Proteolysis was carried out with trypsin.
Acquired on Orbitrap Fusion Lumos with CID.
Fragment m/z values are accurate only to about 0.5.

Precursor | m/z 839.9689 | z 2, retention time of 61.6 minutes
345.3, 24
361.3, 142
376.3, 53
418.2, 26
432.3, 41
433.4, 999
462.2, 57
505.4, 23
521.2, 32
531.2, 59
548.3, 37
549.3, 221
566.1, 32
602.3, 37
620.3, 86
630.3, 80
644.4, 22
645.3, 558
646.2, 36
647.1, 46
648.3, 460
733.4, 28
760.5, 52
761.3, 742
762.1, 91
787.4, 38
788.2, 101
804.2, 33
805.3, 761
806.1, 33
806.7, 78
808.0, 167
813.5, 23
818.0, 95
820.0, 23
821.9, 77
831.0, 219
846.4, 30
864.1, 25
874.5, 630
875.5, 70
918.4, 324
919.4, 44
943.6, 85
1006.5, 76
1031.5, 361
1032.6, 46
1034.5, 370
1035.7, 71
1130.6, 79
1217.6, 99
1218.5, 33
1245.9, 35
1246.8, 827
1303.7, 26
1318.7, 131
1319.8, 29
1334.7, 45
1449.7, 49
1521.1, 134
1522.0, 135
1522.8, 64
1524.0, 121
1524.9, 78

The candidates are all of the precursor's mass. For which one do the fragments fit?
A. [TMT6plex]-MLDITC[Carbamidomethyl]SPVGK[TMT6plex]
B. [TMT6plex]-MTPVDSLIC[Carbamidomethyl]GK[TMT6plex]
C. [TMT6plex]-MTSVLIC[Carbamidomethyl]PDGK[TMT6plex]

[TMT6plex]-MTSVLIC[Carbamidomethyl]PDGK[TMT6plex] (C).

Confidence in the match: 99%
Annotated peaks: 433.4 -> y2, 1246.8 -> b9, 805.3 -> y5, 761.3 -> b5, 874.5 -> b6, 645.3 -> y4, 648.3 -> b4, 1034.5 -> b7, 1031.5 -> y7, 918.4 -> y6, 549.3 -> b3, 831.0 -> p-H2O^2, 361.3 -> b1, 1318.7 -> y10, 1217.6 -> y9, 762.1 -> b5 M+1, 620.3 -> a4, 630.3 -> b4-H2O, 1130.6 -> y8, 1006.5 -> a7, 1035.7 -> b7 M+1, 875.5 -> b6 M+1, 462.2 -> b2, 376.3 -> y1, 1032.6 -> y7 M+1, 919.4 -> y6 M+1, 787.4 -> y5-H2O, 548.3 -> y3, 646.2 -> y4 M+1, 1218.5 -> y9 M+1, 521.2 -> a3, 1319.8 -> y10 M+1, 733.4 -> a5, 1303.7 -> b10